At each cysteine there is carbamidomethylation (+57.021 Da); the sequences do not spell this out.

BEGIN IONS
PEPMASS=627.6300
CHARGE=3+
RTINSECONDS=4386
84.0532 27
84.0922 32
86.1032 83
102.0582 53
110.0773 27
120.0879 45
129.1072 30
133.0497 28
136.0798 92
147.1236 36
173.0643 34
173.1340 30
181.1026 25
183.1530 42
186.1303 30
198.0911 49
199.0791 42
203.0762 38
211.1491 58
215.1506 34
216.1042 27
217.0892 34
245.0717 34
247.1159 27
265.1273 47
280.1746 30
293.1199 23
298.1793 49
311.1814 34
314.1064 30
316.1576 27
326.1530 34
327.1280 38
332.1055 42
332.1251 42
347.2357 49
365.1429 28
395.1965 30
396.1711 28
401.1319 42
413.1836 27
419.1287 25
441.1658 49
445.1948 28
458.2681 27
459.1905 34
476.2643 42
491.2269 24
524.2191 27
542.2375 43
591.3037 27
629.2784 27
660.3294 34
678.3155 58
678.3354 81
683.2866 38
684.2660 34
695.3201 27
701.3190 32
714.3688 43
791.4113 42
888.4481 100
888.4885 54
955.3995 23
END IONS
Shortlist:
* DGANTLEYEPLSDESLK	confident
Calculated monoisotopic mass: 1879.8687 Da
Precursor mass error: -0.3 ppm
Matched intensity: 32%
Backbone bonds with an ion: 8 of 16
Residues whose order the peaks leave open: D1-T5, L6-E7, Y8-E9, S15-K17
Assignments: y3 (347.24); y4 (476.26); y5 (591.30); y6 (678.34); y7 (791.41); y8 (888.45); b5 (459.19); b7 (701.32); y4-18 (458.27); y6-18 (660.33); b5-18 (441.17); b7-18 (683.29); b7-17 (684.27); a3 (216.10); int(PLS) (298.18); int(LSD) (316.16); int(LSDE) (445.19); int(PLSDES) (629.28); imm(E) (102.06)

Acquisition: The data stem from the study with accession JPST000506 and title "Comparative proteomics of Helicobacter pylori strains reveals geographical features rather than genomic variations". Experimental condition: organism: Helicobacter pylori. Proteolytic enzyme: trypsin.